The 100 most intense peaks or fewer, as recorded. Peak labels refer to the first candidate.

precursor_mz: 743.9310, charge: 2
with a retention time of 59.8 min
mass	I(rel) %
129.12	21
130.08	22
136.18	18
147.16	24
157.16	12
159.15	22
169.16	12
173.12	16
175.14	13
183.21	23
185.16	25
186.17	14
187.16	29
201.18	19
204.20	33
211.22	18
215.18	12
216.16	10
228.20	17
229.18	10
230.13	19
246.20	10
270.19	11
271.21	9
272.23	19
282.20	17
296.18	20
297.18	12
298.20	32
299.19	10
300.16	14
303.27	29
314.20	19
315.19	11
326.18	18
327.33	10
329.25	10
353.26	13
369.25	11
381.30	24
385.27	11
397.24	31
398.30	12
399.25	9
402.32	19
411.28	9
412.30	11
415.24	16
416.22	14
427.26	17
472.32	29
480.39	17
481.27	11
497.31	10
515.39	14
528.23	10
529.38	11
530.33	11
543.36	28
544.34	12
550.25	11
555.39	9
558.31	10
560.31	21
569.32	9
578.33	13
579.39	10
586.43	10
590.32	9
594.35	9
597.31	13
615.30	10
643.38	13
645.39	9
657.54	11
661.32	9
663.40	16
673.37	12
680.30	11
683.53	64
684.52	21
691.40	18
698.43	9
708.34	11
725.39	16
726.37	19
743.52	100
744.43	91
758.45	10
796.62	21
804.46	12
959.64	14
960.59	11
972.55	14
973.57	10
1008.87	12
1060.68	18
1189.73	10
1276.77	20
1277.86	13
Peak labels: 147.16 y1 +K, 204.20 y2 +G, 303.27 y3 +V, 402.32 y4 +V, 515.39 y5 +L, 586.43 y6 +A, 683.53 y7 +P, 796.62 y8 +L, 959.64 y9 +Y, 480.39 y9++, 1060.68 y10 +T, 1189.73 y11 +E, 1276.77 y12 +S, 211.22 b2 +LP, 298.20 b3 +S, 427.26 b4 +E, 528.23 b5 +T, 691.40 b6 +Y, 804.46 b7 +L, 972.55 b9 +PA, 129.12 y1-H2O, 187.16 y2-NH3, 385.27 y4-NH3, 673.37 b6-H2O, 183.21 a2, 270.19 a3, 663.40 a6, 136.18 imm(Y), 684.52 y7 M+1, 960.59 y9 M+1, 973.57 b9 M+1, 1277.86 y12 M+1
Likeliest peptide: LPSETYLPALVVGK
Confidence in the match: 99%
Theoretical neutral mass: 1485.8443 Da
Precursor mass error: +2.1 ppm
Intensity explained: 35%
Bond coverage: 12 of 13
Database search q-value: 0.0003
Organism: Trypanosoma brucei
Measured neutral mass: 1485.847 Da

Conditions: Sample source (organism): Trypanosoma brucei. The study asks how the organizer protein RESC14 shapes protein interactions within the RNA editing substrate binding complex in Trypanosoma brucei mitochondria. RESC6 and RESC8 were TurboID-tagged in a RESC14 RNAi background, biotinylated mitochondrial proteins were pulled down with streptavidin, and the parental 29-13 cells served as the negative control. The sample: strain: procyclic form 29-13; material: mitochondrial extract; extract: streptavidin pulldown of biotinylated proteins; genotype: RESC8-TurboID, RESC14 RNAi. Proteolysis: trypsin. Spectra were recorded on Orbitrap Fusion Lumos using HCD fragmentation. Fragment m/z values are accurate only to about 0.5.